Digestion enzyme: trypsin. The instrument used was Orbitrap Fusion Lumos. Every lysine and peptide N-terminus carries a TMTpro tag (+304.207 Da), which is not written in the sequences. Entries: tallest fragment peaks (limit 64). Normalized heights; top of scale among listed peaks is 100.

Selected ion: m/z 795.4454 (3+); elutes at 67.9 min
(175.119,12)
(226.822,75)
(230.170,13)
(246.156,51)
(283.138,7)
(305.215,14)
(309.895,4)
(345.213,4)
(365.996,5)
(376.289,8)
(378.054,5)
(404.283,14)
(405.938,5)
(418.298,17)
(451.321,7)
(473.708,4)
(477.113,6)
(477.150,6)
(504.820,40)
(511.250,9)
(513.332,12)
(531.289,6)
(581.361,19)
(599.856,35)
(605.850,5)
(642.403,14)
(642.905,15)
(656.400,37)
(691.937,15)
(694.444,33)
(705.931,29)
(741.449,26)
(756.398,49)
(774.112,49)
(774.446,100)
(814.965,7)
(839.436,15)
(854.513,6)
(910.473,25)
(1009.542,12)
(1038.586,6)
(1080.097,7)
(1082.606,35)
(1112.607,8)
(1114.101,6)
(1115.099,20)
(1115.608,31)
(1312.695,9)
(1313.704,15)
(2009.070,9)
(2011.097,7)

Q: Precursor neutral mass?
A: Result 2383.314 Da; calc: (m/z − 1.00728) × 3.

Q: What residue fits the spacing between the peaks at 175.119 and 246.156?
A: The gap equals 71.037 and corresponds to alanine (A), which has a residue mass of 71.037.

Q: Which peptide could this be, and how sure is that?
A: VKGDW[Trp->Kynurenin]LVAM[Oxidation]PQGLDAR - 0.90

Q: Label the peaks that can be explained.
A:
ion	m/z
y1	175.119
y2	246.156
internal-PQG	283.138
tag ion	305.215
a1	376.289
b1	404.283
b4^2+	504.820
internal-PQGLD	511.250
y5	531.289
b5^2+	599.856
b6^2+	656.400
b7^2+	705.931
b8^2+	741.449
y7	756.398
precursor-64^3+	774.112
precursor-64^3+ iso1	774.446
b9^2+	814.965
y8-64	839.436
y9-64	910.473
y10-64	1009.542
y12-64	1312.695
y12-64 iso1	1313.704